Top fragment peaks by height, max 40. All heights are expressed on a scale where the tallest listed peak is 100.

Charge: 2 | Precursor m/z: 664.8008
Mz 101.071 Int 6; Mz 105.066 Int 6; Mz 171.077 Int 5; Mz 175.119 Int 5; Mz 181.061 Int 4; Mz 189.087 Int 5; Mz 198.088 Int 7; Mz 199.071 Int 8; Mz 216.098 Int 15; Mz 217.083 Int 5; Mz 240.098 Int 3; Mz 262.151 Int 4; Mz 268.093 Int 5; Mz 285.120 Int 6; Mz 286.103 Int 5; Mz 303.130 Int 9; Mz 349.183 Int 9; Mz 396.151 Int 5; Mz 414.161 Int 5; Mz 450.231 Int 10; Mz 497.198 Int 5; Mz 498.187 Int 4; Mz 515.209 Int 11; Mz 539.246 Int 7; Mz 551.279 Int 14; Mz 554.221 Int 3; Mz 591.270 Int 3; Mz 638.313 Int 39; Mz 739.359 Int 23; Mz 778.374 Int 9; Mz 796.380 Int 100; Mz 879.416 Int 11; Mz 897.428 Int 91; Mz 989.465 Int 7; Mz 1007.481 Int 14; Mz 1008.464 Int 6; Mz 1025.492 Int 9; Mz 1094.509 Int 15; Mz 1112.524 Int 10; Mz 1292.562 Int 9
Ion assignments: 175.119 (y1), 262.151 (y2), 349.183 (y3), 450.231 (y4), 551.279 (y5), 638.313 (y6), 739.359 (y7), 796.380 (y8), 897.428 (y9), 1025.492 (y10), 1112.524 (y11), 217.083 (b2), 778.374 (y8-H2O), 879.416 (y9-H2O), 1007.481 (y10-H2O), 1008.464 (y10-NH3), 1094.509 (y11-H2O), 591.270 (y12-H2O 2+), 199.071 (b2-H2O), 286.103 (b3-H2O), 414.161 (b4-H2O), 515.209 (b5-H2O), 189.087 (a2), 198.088 (internal SQ-H2O), 216.098 (internal SQ), 285.120 (internal SSQ-H2O), 303.130 (internal SSQ), 101.071 (imm(Q))
Candidate: ESSQTGTSTTSSR (prob. 99%)
Mods: none; Calculated monoisotopic mass: 1327.5852 Da; Error: +1.4 ppm; From protein: Eukaryotic translation initiation factor 4B (EIF4B, P23588); Residues whose order the peaks leave open: E1-S2

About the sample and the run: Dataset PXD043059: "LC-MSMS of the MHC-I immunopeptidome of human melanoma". The sample was prepared from Homo sapiens. Experimental condition: extract: MHC class I immunoprecipitated peptides. Undigested sample; no protease applied. MS used: orbitrap.